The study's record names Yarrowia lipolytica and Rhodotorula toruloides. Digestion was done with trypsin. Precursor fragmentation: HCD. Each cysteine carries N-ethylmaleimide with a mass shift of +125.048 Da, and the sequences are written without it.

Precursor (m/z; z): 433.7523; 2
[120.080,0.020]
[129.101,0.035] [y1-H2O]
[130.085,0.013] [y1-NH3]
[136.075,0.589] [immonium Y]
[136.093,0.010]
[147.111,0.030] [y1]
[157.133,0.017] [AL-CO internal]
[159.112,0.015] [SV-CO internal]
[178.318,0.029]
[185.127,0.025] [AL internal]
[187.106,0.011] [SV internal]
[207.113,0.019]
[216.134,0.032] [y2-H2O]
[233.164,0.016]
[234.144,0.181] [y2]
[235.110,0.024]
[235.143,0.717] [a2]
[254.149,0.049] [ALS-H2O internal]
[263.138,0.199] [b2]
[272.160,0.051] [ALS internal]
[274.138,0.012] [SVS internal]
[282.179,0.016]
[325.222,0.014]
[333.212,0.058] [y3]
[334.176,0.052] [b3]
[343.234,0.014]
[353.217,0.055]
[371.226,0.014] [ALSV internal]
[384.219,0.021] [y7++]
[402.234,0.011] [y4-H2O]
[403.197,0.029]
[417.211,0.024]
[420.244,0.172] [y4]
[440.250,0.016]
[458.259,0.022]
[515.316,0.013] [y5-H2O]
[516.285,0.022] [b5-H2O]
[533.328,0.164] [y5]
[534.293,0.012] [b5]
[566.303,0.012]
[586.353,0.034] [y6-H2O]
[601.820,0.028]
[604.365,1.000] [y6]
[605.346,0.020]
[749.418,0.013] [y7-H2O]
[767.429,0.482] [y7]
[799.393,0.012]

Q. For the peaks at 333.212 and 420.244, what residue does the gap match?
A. The peaks are 87.032 apart, matching serine (S) with residue mass 87.032.

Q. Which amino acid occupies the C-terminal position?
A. Lysine [K].

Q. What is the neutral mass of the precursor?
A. Result 865.490 Da; calc: (m/z − 1.00728) × 2.

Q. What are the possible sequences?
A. VYALSVSK 0.99

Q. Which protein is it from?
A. RHTO0S13e04346g1_1 (RHTO0S_13e04346g, A0A061BAL4, Rhodotorula toruloides), residues 146 to 153 (other genes whose proteins hold it: 2).